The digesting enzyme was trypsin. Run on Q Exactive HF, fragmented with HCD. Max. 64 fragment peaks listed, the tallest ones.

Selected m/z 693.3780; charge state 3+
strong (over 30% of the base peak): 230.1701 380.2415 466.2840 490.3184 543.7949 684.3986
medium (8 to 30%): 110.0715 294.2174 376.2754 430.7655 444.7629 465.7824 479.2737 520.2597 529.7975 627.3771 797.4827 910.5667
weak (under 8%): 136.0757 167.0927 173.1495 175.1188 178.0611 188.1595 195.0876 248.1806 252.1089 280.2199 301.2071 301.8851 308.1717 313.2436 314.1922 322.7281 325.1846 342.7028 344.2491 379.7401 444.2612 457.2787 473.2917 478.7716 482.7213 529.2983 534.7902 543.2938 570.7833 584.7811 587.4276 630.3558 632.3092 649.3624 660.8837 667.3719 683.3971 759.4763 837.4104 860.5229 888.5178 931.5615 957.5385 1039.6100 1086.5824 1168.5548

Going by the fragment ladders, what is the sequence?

A neutral mass of 2077.112 Da follows from the precursor at m/z 693.3780 with charge 3+.

y ladder from the C-terminus, baseline water + proton = 19.018:
y1 376.2754: +357.2576 = K(+229.16)
y2 490.3184: +114.0430 = N
y3 627.3771: +137.0587 = H
y4 684.3986: +57.0215 = G
y5 797.4827: +113.0841 = L/I
y6 910.5667: +113.0840 = L/I
y7 1039.6100: +129.0433 = E
From the last y ion to the whole peptide (MH+): 1038.51 = a gap, left open

b ions, from the N-terminus, starting at a proton (1.007):
b1 587.4276: +586.4203 = K(+229.16) with the terminal +229.16
b3 759.4763: +172.0487 = a gap that may be D + G (this step gives no order)
b4 888.5178: +129.0415 = E
b(n) 1168.5548: +280.0370 = a gap, left open

Joining the ladders at b 888.5178 and y 1039.6100: 151.00 = C(+47.98)

These singly charged ions give only part of the sequence: [+229.1629]-K[+229.1629](172.0487 Da)EC[+47.9847]ELLGHNK[+229.1629]. Mass does not tell L from I, so L stands for either.

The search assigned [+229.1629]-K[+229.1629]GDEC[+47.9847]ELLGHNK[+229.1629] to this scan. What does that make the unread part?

Gap 172.0487 -> GD (172.048)
Peptide mass: 2077.108 Da (calculated).

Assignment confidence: 0.90
Annotation:
376.28,y1+
490.32,y2+
627.38,y3+
314.19,y3++
684.40,y4+
342.70,y4++
797.48,y5+
910.57,y6+
1039.61,y7+
587.43,b1+
294.22,b1++
322.73,b2++
759.48,b3+
380.24,b3++
888.52,b4+
444.76,b4++
520.26,b5++
1168.55,b6+
584.78,b6++
473.29,y2-NH3+
667.37,y4-NH3+
860.52,a4+
167.09,internal GH-CO
195.09,internal GH
252.11,internal HN
308.17,internal LGH
110.07,Imm-H
230.17,intact tag